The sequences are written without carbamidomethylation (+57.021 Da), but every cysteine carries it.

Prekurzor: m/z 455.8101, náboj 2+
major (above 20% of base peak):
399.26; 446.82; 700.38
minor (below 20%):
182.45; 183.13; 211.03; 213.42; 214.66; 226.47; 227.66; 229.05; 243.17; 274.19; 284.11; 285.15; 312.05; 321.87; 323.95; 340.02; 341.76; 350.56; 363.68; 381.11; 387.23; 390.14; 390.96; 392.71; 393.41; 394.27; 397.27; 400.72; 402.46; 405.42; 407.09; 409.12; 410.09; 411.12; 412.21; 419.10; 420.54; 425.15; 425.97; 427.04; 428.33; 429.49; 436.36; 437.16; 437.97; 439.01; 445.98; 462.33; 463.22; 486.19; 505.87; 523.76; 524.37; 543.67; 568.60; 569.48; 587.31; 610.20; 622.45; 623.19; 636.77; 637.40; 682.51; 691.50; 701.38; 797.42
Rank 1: IPLTVLVR (firm)
Modified residues: none
Chemical formula: C43H79N11O10
Precursor error: +4.9 ppm
Protein match: DNA-directed RNA polymerase subunit beta (rpoB, A0A2T5IJE2)
Residues: 190-197
Species: Trichococcus patagoniensis
Order not fixed by the main ion series: V7-R8
Interpreted peaks:
* 399.26 = y7++
* 700.38 = y6+
* 446.82 = prec-H2O++
* 587.31 = y5+
* 797.42 = y7+
* 390.14 = y7-H2O++
* 211.03 = b2+
* 486.19 = y4+
* 425.15 = b4+
* 387.23 = y3+
* 524.37 = b5+
* 274.19 = y2+
* 183.13 = a2+
* 425.97 = b4+ isotope
* 701.38 = y6+ isotope

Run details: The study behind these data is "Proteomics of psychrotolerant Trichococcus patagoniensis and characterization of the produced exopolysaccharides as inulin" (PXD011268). The sample comes from Trichococcus patagoniensis. Enzymatic digestion was performed using trypsin. The instrument was LTQ Orbitrap, and the fragmentation method was CID. The fragment scans are low resolution (about ±0.5 m/z).